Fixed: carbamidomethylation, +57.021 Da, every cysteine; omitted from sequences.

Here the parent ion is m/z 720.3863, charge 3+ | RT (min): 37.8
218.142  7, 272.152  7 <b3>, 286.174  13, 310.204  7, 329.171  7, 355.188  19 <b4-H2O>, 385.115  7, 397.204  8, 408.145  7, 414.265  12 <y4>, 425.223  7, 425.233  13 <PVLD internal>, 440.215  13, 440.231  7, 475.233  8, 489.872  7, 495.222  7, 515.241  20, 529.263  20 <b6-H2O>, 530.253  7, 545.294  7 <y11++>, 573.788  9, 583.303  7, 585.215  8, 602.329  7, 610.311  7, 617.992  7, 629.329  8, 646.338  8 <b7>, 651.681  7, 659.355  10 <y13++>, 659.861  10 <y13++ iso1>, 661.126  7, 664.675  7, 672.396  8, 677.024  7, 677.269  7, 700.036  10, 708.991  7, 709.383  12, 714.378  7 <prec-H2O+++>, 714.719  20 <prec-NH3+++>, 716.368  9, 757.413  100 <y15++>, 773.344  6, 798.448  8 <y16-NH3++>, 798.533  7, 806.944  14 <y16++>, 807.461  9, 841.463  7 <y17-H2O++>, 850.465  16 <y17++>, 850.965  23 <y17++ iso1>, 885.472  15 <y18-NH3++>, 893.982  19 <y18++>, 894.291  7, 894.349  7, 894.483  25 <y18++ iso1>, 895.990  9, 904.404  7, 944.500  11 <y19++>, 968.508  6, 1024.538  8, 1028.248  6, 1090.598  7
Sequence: LGTTSSVPVLDGPHPVTSPVAK (prob. 0.90)
Elemental formula: C96H159N25O31
Share of listed intensity explained: 52%
Bond coverage: 8 of 21
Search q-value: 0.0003
Observed mass: 2158.137 Da
Residues the ladder does not order: L1-T3, P8-V9, L10-D11, G12-S18, P19-K22

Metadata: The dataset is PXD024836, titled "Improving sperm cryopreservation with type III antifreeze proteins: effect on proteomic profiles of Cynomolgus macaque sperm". Conditions of this sample: organism: Macaca fascicularis; material: sperm. Peptides were generated by digestion with trypsin. The data come from timsTOF Pro.